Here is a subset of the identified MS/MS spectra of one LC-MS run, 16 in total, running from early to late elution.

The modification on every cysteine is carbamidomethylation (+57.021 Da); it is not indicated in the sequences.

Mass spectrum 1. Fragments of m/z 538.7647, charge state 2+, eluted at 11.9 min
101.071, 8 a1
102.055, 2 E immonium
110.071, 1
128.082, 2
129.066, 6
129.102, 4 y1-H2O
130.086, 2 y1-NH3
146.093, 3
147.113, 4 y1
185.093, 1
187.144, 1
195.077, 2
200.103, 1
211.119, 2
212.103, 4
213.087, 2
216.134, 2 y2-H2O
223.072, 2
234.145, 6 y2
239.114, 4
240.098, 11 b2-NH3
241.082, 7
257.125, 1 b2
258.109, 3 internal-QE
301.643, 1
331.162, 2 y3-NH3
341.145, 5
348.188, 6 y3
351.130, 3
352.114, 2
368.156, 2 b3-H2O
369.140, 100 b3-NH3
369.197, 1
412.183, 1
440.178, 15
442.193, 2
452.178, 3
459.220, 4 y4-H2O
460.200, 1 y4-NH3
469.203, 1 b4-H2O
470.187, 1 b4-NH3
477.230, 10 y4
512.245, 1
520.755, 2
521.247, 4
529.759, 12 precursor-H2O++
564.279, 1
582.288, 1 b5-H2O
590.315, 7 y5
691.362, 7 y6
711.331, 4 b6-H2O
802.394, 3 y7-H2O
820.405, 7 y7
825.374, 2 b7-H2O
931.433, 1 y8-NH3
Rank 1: QQETIENSK
Confidence: confident, 99%
Theoretical neutral mass: 1075.5146 Da | Cleavages seen: 7 of 8 | Residues the ladder does not order: none

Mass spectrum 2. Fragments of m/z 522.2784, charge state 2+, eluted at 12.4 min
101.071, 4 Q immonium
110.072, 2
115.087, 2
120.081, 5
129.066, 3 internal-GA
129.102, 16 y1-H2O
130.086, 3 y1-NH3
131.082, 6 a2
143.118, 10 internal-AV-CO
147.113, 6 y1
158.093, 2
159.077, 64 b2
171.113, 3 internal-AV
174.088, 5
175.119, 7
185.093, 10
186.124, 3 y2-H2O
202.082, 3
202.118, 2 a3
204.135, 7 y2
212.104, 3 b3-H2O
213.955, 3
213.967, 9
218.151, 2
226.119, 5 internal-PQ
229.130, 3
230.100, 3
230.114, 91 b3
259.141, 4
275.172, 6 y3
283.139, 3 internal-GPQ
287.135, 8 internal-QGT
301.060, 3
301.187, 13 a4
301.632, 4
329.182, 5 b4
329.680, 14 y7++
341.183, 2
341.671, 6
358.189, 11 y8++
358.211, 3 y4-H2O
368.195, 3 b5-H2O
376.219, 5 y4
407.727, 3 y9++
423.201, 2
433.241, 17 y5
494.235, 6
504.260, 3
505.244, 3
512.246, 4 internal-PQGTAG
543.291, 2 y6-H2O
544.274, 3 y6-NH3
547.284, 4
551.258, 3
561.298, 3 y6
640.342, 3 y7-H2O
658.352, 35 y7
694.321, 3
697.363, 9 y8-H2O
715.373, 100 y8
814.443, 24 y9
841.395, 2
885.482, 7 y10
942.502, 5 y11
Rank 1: TGAVGPQGTAGK
Confidence: confident, 99%
Theoretical neutral mass: 1042.5407 Da | Cleavages seen: 11 of 11 | Residues the ladder does not order: none

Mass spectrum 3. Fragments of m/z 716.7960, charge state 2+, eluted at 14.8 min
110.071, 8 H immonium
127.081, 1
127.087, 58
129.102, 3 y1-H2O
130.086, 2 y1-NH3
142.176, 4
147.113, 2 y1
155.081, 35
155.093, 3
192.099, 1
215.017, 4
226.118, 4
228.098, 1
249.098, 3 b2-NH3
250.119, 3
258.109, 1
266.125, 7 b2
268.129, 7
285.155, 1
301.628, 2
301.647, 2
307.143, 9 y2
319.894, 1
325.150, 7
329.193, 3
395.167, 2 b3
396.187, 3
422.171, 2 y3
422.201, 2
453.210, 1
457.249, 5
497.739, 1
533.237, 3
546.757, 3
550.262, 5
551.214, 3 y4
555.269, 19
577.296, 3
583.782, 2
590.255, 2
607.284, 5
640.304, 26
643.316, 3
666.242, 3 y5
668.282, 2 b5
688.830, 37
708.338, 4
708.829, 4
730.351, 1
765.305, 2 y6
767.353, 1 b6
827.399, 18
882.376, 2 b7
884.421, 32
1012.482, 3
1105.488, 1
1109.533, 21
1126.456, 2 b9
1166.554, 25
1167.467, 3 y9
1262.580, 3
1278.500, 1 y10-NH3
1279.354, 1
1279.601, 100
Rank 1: HQECIVDEDCK
Confidence: fairly confident, 90%
Theoretical neutral mass: 1431.5759 Da | Cleavages seen: 8 of 10 | Species: Xenopus laevis | Residues the ladder does not order: H1-Q2, C4-I5

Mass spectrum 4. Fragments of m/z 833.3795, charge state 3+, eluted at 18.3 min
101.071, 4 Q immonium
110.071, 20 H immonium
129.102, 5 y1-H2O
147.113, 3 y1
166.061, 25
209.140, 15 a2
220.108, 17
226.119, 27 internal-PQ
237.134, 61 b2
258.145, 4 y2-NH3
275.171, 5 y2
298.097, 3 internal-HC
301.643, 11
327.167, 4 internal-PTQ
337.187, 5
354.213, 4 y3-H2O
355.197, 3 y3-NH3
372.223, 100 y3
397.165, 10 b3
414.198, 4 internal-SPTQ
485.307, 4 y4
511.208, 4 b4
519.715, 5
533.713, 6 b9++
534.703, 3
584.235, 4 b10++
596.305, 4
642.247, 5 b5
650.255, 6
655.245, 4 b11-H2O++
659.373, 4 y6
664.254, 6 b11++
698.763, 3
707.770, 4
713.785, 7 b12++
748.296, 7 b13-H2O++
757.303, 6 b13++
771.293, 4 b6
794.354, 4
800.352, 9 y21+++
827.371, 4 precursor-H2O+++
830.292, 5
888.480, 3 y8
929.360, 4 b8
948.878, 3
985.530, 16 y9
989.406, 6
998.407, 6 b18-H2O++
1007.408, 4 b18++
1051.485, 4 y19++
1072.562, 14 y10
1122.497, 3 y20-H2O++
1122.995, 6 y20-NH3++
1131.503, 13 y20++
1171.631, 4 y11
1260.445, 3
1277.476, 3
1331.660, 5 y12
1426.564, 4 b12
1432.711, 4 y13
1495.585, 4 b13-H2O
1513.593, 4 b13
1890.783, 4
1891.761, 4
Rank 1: VHCNMETGHTCVSPTQSSIPQK
Confidence: confident, 99%
Theoretical neutral mass: 2497.1148 Da | Cleavages seen: 18 of 21 | Species: Xenopus laevis | Residues the ladder does not order: T7-G8, T15-Q16

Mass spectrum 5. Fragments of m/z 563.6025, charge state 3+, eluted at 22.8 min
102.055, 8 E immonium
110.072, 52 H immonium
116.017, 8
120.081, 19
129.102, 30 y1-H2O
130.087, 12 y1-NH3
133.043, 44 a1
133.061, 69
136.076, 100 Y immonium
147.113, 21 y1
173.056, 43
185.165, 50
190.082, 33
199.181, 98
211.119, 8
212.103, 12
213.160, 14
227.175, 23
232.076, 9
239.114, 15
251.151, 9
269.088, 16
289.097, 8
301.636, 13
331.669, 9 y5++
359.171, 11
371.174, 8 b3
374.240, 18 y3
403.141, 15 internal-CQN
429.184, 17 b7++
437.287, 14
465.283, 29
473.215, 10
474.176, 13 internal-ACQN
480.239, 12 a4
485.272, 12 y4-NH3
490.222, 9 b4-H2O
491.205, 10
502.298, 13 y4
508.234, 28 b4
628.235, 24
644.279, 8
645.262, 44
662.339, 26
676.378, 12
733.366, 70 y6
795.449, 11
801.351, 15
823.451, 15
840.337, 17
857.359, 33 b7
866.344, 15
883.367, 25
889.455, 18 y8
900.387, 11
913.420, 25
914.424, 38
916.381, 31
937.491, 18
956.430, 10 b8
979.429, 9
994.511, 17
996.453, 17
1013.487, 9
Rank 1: CPLHYEGVACQNIK
Confidence: confident, 99%
Theoretical neutral mass: 1687.7810 Da | Cleavages seen: 9 of 13 | Residues the ladder does not order: C1-L3, Y5-E6, N12-I13

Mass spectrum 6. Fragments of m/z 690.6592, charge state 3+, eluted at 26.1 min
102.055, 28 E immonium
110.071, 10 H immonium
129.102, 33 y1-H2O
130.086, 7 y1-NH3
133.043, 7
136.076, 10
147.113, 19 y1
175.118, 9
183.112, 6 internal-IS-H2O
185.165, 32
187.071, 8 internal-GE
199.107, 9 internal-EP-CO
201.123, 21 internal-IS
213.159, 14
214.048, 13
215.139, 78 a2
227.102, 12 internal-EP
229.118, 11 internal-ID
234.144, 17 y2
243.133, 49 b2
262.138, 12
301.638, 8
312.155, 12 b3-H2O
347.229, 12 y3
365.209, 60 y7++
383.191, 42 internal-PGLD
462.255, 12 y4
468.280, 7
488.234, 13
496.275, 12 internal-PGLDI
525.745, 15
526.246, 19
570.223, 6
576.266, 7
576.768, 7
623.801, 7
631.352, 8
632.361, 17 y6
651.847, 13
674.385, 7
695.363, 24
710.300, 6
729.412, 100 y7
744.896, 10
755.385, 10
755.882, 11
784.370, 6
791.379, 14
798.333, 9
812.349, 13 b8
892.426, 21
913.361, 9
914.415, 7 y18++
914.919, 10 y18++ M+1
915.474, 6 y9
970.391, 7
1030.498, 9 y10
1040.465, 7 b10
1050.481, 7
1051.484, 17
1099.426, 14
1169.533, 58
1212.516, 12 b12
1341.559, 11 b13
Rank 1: IESSSHGNIDDGEPGLDISK
Confidence: confident, 99%
Theoretical neutral mass: 2068.9549 Da | Cleavages seen: 11 of 19 | Species: Xenopus laevis | Residues the ladder does not order: I1-E2, S3-N8, I9-D10, G15-L16

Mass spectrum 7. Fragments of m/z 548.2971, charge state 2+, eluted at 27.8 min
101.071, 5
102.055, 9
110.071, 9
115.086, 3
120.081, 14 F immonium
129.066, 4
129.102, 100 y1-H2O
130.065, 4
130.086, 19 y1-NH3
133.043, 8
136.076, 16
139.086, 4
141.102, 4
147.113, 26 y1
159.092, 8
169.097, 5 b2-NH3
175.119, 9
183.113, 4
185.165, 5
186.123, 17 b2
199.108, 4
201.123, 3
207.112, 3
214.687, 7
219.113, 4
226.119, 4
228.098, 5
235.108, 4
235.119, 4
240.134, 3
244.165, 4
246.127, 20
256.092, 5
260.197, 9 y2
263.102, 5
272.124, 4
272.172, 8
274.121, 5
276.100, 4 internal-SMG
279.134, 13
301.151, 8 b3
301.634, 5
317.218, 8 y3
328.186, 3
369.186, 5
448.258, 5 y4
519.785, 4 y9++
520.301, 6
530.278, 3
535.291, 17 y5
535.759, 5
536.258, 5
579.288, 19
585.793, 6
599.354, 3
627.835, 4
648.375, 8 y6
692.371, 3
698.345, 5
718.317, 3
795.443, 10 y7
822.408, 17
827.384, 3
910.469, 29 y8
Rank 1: GKDFISMGLK
Confidence: confident, 99%
Theoretical neutral mass: 1094.5794 Da | Cleavages seen: 9 of 9 | Residues the ladder does not order: none

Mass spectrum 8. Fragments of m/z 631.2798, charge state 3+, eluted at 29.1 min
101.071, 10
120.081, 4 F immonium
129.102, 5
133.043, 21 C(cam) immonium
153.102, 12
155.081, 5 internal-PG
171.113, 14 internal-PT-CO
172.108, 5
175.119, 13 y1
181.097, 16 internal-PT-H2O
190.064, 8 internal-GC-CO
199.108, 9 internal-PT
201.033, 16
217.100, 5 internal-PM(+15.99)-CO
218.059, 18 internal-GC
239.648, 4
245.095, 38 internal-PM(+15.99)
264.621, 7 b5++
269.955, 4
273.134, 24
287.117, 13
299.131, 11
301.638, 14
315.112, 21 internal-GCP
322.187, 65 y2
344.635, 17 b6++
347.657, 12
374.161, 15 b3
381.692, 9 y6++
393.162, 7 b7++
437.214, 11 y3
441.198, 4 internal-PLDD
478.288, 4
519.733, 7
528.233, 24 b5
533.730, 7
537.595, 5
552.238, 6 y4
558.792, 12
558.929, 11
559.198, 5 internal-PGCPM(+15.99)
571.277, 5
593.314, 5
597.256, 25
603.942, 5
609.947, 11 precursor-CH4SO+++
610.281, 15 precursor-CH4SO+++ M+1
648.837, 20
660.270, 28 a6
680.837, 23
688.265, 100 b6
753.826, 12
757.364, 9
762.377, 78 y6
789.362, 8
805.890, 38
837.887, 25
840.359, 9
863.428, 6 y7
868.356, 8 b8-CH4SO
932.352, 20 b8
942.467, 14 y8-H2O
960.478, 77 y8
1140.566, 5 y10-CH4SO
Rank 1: RGCPGCPM(+15.99)PTPLDDFR
Confidence: confident, 99%
Theoretical neutral mass: 1890.8175 Da | Cleavages seen: 11 of 15 | Species: Xenopus laevis | Residues the ladder does not order: R1-C3, P4-G5, P11-L12

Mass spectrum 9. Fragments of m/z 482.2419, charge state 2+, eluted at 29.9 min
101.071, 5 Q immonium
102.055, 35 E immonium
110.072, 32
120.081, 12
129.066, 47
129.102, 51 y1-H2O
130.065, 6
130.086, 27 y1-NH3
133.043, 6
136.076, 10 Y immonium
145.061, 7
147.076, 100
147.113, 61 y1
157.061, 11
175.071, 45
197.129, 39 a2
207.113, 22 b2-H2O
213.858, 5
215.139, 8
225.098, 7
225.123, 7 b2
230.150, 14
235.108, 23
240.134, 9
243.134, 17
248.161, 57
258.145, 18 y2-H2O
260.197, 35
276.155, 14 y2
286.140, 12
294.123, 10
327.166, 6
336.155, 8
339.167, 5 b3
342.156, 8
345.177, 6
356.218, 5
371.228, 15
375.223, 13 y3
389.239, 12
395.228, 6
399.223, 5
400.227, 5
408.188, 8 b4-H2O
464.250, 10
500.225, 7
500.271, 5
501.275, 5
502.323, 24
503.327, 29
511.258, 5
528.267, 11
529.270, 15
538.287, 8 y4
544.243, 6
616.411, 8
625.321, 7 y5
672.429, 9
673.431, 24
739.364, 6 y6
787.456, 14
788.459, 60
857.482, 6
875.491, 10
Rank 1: (-17.03)-QINSYVEK
Confidence: confident, 99%
Theoretical neutral mass: 962.4709 Da | Cleavages seen: 6 of 7 | Residues the ladder does not order: Q1-I2

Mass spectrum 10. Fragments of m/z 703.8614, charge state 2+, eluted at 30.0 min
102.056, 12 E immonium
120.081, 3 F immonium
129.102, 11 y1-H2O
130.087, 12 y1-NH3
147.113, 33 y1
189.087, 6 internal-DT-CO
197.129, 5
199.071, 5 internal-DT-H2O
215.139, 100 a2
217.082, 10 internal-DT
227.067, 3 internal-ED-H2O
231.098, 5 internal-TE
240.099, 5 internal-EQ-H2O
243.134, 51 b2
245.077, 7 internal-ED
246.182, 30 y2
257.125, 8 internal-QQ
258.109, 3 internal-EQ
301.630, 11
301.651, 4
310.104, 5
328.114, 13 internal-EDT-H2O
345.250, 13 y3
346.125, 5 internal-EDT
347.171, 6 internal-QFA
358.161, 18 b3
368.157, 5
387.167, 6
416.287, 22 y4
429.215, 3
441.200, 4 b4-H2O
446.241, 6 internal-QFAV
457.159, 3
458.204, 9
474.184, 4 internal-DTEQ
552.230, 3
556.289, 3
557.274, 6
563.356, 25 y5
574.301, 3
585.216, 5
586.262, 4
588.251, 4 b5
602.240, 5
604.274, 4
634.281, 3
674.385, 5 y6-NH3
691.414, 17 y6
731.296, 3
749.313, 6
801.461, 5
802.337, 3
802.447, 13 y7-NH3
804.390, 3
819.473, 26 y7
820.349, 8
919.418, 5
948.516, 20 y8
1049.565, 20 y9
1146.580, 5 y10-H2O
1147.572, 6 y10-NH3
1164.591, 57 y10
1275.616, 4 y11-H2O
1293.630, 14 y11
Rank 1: LEDTEQQFAVVK
Confidence: confident, 99%
Theoretical neutral mass: 1405.7089 Da | Cleavages seen: 11 of 11 | Residues the ladder does not order: none

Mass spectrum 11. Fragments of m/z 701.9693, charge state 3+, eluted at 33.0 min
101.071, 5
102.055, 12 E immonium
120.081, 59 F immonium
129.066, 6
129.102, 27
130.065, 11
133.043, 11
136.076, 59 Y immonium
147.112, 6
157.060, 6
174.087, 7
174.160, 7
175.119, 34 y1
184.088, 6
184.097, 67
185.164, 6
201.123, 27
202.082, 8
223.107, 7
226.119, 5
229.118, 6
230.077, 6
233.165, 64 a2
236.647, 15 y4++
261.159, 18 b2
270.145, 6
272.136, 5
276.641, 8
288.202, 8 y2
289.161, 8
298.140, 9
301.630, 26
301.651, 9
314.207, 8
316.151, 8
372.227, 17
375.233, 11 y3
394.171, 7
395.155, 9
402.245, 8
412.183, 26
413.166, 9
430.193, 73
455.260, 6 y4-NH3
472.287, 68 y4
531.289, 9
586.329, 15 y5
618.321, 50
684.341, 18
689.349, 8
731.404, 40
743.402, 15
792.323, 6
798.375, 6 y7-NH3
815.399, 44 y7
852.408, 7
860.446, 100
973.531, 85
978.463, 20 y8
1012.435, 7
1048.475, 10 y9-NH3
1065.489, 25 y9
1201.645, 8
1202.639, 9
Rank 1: FLGSNDEEM(+15.99)SYDNNPSIR
Confidence: confident, 99%
Theoretical neutral mass: 2102.8851 Da | Cleavages seen: 9 of 17 | Residues the ladder does not order: F1-L2, G3-M9, D12-N13

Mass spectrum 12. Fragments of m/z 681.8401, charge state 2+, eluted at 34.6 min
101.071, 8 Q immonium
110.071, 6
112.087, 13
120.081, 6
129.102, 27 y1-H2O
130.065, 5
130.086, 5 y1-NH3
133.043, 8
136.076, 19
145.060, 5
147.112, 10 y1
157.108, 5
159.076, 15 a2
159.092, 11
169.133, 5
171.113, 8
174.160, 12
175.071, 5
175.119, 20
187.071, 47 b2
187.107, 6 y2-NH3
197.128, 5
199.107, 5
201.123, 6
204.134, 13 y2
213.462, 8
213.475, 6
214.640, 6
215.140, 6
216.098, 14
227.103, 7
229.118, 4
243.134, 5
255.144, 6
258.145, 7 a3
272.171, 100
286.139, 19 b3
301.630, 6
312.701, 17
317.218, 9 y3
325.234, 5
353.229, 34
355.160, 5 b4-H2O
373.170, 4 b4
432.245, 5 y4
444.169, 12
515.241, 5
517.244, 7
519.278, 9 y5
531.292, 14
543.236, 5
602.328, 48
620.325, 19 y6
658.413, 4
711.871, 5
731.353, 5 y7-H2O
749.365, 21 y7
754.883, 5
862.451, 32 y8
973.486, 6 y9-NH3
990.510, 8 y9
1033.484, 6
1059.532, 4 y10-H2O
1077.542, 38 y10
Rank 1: DAVSQLETSDLGK
Confidence: confident, 99%
Theoretical neutral mass: 1361.6674 Da | Cleavages seen: 11 of 12 | Species: Xenopus laevis | Residues the ladder does not order: D1-A2

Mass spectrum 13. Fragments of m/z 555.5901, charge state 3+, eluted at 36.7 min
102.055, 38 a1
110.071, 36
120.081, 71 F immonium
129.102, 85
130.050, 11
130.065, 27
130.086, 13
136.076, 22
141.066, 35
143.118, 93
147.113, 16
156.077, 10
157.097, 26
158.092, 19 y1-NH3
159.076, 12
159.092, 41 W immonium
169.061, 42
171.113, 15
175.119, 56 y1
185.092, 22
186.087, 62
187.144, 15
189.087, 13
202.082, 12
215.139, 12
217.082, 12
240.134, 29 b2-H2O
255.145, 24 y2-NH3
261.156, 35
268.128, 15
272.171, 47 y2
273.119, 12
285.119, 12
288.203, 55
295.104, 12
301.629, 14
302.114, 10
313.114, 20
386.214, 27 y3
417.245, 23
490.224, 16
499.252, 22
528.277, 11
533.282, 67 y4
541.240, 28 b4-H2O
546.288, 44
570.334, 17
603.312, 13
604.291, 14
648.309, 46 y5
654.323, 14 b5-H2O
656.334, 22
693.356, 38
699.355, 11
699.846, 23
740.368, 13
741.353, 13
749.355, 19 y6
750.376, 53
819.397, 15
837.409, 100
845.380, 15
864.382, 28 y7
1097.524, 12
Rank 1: EKWDLEDTDFNPR
Confidence: confident, 99%
Theoretical neutral mass: 1663.7478 Da | Cleavages seen: 7 of 12 | Residues the ladder does not order: E1-E6

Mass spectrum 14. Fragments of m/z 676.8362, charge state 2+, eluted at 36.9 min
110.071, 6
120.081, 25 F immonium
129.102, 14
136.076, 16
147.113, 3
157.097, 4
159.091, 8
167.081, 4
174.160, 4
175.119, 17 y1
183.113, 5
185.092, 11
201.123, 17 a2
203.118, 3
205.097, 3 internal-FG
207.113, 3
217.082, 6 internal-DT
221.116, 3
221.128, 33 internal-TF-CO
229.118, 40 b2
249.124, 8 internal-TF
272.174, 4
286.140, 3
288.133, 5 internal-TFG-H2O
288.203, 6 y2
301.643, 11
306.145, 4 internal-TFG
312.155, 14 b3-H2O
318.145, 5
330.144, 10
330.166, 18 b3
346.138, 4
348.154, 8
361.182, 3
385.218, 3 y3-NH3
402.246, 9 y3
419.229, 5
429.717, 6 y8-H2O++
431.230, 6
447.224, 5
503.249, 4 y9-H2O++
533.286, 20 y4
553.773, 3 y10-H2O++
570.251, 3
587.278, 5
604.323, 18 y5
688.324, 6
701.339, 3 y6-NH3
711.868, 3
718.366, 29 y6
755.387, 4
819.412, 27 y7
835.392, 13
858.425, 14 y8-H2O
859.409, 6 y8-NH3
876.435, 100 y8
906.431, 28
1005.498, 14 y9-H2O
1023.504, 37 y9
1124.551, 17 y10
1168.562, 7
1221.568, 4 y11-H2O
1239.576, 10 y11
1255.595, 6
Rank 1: LDTFGTNAMNLR
Confidence: confident, 99%
Theoretical neutral mass: 1351.6554 Da | Cleavages seen: 11 of 11 | Species: Xenopus laevis | Residues the ladder does not order: none

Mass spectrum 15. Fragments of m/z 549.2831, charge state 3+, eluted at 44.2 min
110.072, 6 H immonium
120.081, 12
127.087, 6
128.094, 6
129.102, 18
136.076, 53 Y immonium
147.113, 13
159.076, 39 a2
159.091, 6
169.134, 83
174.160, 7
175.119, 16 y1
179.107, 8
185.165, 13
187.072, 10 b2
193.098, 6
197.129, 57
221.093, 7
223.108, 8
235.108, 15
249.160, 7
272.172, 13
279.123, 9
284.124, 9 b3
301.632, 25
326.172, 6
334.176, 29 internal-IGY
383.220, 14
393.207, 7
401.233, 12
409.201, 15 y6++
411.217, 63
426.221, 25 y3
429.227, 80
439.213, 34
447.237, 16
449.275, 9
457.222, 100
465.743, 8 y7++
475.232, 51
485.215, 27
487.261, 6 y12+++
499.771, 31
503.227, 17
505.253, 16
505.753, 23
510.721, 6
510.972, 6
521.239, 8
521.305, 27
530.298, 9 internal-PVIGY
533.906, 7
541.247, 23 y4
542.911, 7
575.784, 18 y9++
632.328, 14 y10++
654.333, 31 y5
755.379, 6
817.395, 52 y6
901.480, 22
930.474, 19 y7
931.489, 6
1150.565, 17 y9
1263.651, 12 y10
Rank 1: DAPVIGYLYLDHNR
Confidence: confident, 99%
Theoretical neutral mass: 1644.8260 Da | Cleavages seen: 10 of 13 | Species: Xenopus laevis | Residues the ladder does not order: D1-A2, G6-Y7, H12-N13

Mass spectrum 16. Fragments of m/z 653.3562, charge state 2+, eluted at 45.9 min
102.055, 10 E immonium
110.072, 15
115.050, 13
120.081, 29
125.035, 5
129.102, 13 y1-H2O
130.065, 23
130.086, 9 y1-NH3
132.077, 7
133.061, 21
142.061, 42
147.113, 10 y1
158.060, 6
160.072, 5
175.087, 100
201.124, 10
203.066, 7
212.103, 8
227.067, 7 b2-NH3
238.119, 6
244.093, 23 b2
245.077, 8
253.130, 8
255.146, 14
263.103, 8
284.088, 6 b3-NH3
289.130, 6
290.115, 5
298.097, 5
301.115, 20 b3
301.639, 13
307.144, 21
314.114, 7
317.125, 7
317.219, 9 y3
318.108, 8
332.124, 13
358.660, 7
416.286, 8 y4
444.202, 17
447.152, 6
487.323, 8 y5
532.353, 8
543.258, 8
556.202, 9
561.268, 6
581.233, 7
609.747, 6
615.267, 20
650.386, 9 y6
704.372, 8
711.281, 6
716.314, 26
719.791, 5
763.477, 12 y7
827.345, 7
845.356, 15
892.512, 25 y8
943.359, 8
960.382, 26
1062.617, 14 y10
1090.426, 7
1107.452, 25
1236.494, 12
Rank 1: DQGIELYAVGIK
Confidence: confident, 99%
Theoretical neutral mass: 1304.6976 Da | Cleavages seen: 9 of 11 | Residues the ladder does not order: D1-Q2, G10-I11

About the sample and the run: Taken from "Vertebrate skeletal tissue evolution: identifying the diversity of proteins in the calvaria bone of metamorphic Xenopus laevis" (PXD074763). The analysed material came from Xenopus laevis. The study characterises the protein composition of calvaria (frontoparietal) bone from metamorphic Xenopus laevis tadpoles, to compare variation between sister proteins produced by gene duplication. Bone matrix proteins were extracted sequentially with guanidine (E1) and then EDTA (E2) and analysed by shotgun proteomics. The sample: material: calvaria bone (frontoparietal); time: stage NF60 (metamorphic tadpole). Protease used: trypsin. Run on Q Exactive HF-X, fragmented with HCD.